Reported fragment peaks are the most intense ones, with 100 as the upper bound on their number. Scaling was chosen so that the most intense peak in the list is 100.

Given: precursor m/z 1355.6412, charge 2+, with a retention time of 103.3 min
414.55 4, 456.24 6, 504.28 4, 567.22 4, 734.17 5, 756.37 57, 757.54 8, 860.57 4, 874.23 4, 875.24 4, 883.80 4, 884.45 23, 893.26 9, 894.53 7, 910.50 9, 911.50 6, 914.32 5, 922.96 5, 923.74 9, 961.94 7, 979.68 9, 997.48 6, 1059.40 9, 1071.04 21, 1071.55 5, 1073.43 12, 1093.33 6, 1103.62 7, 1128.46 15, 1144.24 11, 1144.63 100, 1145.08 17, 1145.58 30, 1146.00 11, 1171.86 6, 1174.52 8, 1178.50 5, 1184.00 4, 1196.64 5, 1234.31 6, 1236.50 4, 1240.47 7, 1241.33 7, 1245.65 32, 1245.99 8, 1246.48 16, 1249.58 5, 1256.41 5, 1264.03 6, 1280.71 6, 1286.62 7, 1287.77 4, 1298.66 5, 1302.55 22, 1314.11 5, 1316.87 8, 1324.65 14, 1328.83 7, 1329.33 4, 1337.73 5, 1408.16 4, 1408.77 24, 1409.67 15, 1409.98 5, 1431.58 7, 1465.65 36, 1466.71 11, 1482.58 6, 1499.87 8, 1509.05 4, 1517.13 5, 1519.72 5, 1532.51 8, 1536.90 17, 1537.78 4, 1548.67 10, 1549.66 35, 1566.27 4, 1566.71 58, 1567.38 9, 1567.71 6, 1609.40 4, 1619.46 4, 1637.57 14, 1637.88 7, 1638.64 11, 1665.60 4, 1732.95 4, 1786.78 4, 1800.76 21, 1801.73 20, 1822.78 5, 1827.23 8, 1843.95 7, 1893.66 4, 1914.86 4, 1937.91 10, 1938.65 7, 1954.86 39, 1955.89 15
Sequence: NVLENPGWYTQYTPYQPEVAQGR
Estimated confidence: 0.99
Runners-up: none found
Molecular formula: C123H176N32O38
Theoretical neutral mass: 2709.2823 Da
Mass error: -5.3 ppm
Matched intensity: 59%
Cleavages seen: 11 of 22
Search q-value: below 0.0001
Protein match: Glycine cleavage system P protein (AB1Y20_017002, A0AB34I7M3)
Taxon: Prymnesium parvum
Neutral mass: 2709.268 Da
Residues whose order the peaks leave open: V2-E4, P6-W8, P14-Y15, P17-R23
Ion assignments: 756.37 y7, 884.45 y8, 1144.63 y10, 1245.65 y11, 1408.77 y12, 1536.90 y13, 1637.57 y14, 1800.76 y15, 1071.04 y18(2+), 1128.46 y19(2+), 1298.66 y22(2+), 456.24 b4, 910.50 b8, 1073.43 b9, 1174.52 b10, 1302.55 b11, 1465.65 b12, 1566.71 b13, 1954.86 b16, 1519.72 y13-NH3, 893.26 b8-NH3, 1548.67 b13-H2O, 1549.66 b13-NH3, 1937.91 b16-NH3, 757.54 y7+i, 911.50 b8+i, 1409.67 y12+i, 1466.71 b12+i, 1537.78 y13+i, 1801.73 y15+i, 1955.89 b16+i

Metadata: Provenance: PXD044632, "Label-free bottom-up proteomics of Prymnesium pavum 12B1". Organism(s): Prymnesium parvum. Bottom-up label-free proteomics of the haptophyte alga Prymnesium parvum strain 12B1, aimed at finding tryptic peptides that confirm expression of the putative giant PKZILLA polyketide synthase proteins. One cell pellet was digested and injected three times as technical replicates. Sample conditions: strain: 12B1; material: lyophilized cell pellet; extract: tryptic peptides (urea/SDS lysate). Enzymatic digestion was performed using trypsin. These are CID spectra acquired on Orbitrap Fusion. Fragment masses are of low resolution, good to about 0.5 m/z.